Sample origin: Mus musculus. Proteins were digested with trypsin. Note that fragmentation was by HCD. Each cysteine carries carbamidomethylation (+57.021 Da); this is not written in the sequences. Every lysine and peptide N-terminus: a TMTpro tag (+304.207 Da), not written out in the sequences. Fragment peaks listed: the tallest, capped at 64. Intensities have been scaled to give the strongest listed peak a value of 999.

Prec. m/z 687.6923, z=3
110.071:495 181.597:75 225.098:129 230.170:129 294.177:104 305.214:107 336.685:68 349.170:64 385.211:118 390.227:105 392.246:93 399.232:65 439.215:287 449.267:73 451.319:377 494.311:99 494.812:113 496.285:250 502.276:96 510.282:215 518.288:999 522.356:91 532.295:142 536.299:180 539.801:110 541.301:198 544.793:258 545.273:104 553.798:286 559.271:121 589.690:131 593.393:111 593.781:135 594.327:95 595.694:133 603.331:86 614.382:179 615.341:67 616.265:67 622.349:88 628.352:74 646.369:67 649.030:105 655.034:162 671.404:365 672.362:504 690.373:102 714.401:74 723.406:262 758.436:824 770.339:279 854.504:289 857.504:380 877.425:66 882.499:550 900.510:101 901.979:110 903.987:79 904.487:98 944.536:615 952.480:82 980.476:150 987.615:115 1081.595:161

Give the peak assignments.
y1 +K at 451.319, y2 +Y at 614.382, y3 +G at 671.404, y4 +S at 758.436, y5 +V at 857.504, y6 +S at 944.536, y7 +H at 1081.595, y7++ at 541.301, y9++ +PL at 646.369, y11++ +PG at 723.406, b1 +S at 392.246, b2 +G at 449.267, b3 +S[Phospho] at 616.265, b5 +PG at 770.339, b7 +PL at 980.476, b8++ +H at 559.271, y7-H2O++ at 532.295, y11-H2O++ at 714.401, b3-H3PO4 at 518.288, b4-H3PO4 at 615.341, b5-H3PO4 at 672.362, b7-H3PO4 at 882.499, b8-H3PO4++ at 510.282, b9-H3PO4++ at 553.798, b9-H2O++ at 593.781, b10-H3PO4++ at 603.331, a7 at 952.480, p-H3PO4+++ at 655.034, HS internal at 225.098, PGPLH internal at 502.276, immonium H at 110.071, intact tag at 305.214

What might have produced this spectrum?
SGS[Phospho]PGPLHSVSGYK (near certain, 99%)

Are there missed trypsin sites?
The peptide contains none.

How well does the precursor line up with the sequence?
With a calculated m/z of 687.6936, the error comes to -1.9 ppm.

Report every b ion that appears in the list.
b1, b2, b3, b5, b7 and b8.

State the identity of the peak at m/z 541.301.
The identity of the m/z 541.301 peak is y7++: the last 7 residues (HSVSGYK), charge 2+.